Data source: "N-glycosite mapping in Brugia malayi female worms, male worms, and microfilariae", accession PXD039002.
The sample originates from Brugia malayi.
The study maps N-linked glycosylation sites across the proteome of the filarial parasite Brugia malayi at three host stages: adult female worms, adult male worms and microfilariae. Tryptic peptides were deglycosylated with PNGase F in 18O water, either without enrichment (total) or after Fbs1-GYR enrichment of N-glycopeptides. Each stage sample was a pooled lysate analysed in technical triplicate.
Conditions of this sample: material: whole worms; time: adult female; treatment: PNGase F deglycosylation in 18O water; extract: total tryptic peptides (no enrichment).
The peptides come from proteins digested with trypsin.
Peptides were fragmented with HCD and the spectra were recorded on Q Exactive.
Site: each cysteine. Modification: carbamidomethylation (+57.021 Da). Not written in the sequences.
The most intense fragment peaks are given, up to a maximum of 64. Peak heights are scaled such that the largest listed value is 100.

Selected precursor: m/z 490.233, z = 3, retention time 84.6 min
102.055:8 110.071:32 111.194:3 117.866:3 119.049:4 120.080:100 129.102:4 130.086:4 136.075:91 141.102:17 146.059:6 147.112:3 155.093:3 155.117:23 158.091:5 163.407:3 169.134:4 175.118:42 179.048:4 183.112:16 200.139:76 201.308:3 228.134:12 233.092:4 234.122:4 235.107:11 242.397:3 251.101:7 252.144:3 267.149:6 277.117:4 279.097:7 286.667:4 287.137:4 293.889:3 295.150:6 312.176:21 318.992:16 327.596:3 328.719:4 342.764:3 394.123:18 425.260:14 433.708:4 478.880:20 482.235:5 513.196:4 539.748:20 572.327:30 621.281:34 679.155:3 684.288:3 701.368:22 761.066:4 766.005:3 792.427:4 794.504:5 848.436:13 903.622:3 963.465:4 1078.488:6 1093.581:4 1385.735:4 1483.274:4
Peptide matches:
1. NIYDDFEFIHR (confidence 0.99)
Modified residues: none | Monoisotopic mass: 1467.6783 Da | Explained intensity: 72% | Backbone bonds with an ion: 9 of 10 | Source protein: NADH dehydrogenase [ubiquinone] 1 alpha subcomplex subunit 13 (Bm2552, A0A0K0J6H0) | Location: 139-149 | Protein's organism: Brugia malayi | Observed mass: 1467.677 Da | Residues the ladder does not order: N1-I2
Fragment assignments:
102.055 8 imm E
110.071 32 imm H
111.194 3 none
117.866 3 none
119.049 4 none
120.080 100 imm F
129.102 4 none
130.086 4 none
136.075 91 imm Y
141.102 17 none
146.059 6 none
147.112 3 none
155.093 3 none
155.117 23 none
158.091 5 y1-NH3
163.407 3 none
169.134 4 none
175.118 42 y1
179.048 4 none
183.112 16 none
200.139 76 a2
201.308 3 none
228.134 12 b2
233.092 4 none
234.122 4 none
235.107 11 none
242.397 3 none
251.101 7 internal-YD-CO
252.144 3 none
267.149 6 none
277.117 4 internal-FE
279.097 7 internal-YD
286.667 4 y4^2+
287.137 4 none
293.889 3 none
295.150 6 y2-NH3
312.176 21 y2
318.992 16 none
327.596 3 none
328.719 4 none
342.764 3 none
394.123 18 internal-YDD
425.260 14 y3
433.708 4 none
478.880 20 none
482.235 5 y7^2+
513.196 4 none
539.748 20 y8^2+
572.327 30 y4
621.281 34 y9^2+
679.155 3 none
684.288 3 none
701.368 22 y5
761.066 4 none
766.005 3 none
792.427 4 none
794.504 5 none
848.436 13 y6
903.622 3 none
963.465 4 y7
1078.488 6 y8
1093.581 4 none
1385.735 4 none
1483.274 4 none